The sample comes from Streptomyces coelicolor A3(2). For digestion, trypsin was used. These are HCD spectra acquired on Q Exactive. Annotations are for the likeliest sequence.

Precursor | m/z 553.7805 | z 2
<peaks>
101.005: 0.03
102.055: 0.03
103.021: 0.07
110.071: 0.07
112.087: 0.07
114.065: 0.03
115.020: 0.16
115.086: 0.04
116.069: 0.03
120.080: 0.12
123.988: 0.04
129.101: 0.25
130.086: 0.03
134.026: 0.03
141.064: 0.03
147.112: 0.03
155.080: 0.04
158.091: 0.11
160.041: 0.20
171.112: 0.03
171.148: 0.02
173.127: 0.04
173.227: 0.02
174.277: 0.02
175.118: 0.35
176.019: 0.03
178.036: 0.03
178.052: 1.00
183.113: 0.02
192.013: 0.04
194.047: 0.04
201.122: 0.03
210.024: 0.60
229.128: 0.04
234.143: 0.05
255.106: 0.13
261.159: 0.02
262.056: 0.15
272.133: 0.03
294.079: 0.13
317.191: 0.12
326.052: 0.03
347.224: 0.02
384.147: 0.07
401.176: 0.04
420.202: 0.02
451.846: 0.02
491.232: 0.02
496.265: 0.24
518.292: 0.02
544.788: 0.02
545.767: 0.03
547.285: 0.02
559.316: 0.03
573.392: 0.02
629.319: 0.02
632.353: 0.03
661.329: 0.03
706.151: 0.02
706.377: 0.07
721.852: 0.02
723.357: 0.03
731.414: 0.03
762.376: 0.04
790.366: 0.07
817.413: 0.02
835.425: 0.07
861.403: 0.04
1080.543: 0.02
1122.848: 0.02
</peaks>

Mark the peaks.
175.12: y1 +R; 317.19: y3 +AA; 559.32: y5 +IE; 706.38: y6 +F; 835.43: y7 +E; 496.27: y8 2+ +R; 272.13: b2 +DR; 401.18: b3 +E; 661.33: b5 +FI; 790.37: b6 +E; 861.40: b7 +A; 158.09: y1-NH3; 229.13: y2-NH3; 817.41: y7-H2O; 255.11: b2-NH3; 384.15: b3-NH3; 762.38: a6; 102.06: E immonium; 112.09: R-NH3 immonium; 120.08: F immonium

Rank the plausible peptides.
DREFIEAAR
Match confidence: 99%

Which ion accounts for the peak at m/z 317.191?
m/z 317.191 is identified as y3, representing the last 3 residues (AAR), charge 1+.

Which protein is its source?
BldKA, putative ABC transport system integral membrane protein (bldKA, Q93IU3), residues 232 to 240.

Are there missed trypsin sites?
Yes, 1: after R2.